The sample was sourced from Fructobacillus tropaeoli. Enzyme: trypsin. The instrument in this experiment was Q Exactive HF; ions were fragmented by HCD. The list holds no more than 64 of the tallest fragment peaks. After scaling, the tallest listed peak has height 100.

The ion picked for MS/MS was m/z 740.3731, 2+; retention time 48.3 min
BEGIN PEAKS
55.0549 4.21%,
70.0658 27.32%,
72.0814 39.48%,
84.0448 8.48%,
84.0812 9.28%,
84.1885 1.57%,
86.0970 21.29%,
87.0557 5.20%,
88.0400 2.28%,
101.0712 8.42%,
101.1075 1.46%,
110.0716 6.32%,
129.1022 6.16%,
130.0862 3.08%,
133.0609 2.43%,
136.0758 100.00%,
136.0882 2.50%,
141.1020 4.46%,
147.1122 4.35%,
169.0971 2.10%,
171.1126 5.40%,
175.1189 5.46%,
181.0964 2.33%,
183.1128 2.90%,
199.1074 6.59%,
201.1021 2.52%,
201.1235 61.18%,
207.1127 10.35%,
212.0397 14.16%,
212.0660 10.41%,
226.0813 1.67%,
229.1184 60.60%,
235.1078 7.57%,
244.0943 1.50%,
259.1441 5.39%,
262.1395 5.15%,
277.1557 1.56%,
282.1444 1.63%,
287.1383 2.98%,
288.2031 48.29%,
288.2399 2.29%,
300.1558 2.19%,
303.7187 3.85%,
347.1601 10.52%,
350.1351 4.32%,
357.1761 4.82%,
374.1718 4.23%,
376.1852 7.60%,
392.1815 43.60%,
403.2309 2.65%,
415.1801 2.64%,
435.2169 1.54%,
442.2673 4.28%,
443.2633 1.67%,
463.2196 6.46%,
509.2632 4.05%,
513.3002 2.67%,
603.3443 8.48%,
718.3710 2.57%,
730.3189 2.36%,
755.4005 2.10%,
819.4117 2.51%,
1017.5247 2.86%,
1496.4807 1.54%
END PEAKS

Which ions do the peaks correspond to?
175.1189 y1, 288.2031 y2, 403.2309 y3, 603.3443 y5, 718.3710 y6, 819.4117 y7, 1017.5247 y9, 509.2632 y9^2, 229.1184 b2, 392.1815 b3, 463.2196 b4, 374.1718 b3-18, 88.0400 a1, 201.1235 a2, 141.1020 int(AP-28), 169.0971 int(AP), 171.1126 int(PT-28), 181.0964 int(PT-18), 199.1074 int(PT), 207.1127 int(YA-28), 235.1078 int(YA), 277.1557 int(IY), 282.1444 int(PTT-18), 300.1558 int(PTT), 415.1801 int(PTTD), 70.0658 P immonium, 72.0814 V immonium, 86.0970 L/I immonium, 136.0758 Y immonium

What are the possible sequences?
DIYAPTTDTVDLR
Probability: 0.99

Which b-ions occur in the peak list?
b2, b3 and b4.

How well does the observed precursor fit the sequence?
The calculated m/z comes out at 740.3699, for an error of +4.3 ppm.